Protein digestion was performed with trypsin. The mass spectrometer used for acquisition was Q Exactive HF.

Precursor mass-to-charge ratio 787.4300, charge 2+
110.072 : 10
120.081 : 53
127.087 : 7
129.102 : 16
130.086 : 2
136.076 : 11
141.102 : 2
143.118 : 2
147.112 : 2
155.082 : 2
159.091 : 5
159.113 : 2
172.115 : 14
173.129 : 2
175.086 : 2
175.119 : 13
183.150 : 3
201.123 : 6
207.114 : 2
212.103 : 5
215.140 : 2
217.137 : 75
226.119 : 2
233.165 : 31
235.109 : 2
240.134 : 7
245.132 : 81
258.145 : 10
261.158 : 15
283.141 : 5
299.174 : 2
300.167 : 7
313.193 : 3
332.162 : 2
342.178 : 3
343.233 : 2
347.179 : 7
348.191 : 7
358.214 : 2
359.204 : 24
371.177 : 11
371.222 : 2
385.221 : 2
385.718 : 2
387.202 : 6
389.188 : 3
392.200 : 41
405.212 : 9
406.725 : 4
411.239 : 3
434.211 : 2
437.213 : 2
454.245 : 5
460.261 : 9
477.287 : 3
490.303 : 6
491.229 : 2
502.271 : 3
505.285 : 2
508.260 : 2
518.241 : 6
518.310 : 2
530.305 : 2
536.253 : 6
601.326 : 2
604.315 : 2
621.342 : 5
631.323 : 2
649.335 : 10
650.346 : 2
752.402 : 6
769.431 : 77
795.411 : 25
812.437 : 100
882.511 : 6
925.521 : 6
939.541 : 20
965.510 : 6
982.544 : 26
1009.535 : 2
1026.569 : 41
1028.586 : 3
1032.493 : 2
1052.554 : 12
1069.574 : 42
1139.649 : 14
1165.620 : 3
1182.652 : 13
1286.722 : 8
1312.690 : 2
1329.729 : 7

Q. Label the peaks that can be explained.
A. 120.081 = F immonium | 173.129 = internal IS-CO | 175.119 = y1 | 201.123 = internal IS | 212.103 = internal PN | 217.137 = a2 | 233.165 = internal IF-CO | 240.134 = internal ISG-H2O | 245.132 = b2 | 258.145 = internal ISG | 261.158 = internal IF | 283.141 = internal PNA | 342.178 = y3-NH3 | 348.191 = internal FIS | 359.204 = y3 | 392.200 = b3 | 405.212 = internal FISG | 406.725 = y7^2 | 477.287 = a4 | 505.285 = b4 | 530.305 = y4 | 621.342 = a6 | 631.323 = b6-H2O | 649.335 = b6 | 795.411 = y7-NH3 | 812.437 = y7 | 925.521 = y8 | 965.510 = y9-NH3 | 982.544 = y9 | 1052.554 = y10-NH3 | 1069.574 = y10 | 1165.620 = y11-NH3 | 1182.652 = y11 | 1329.729 = y12

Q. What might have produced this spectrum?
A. {"MIFISGIPNAK(carb)PSR": 0.90}

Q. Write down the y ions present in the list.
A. y1, y3, y4, y7, y8, y9, y10, y11 and y12.

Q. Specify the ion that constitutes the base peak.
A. The signal at m/z 812.437 corresponds to y7, namely the last 7 residues (PNAKPSR), charge 1+.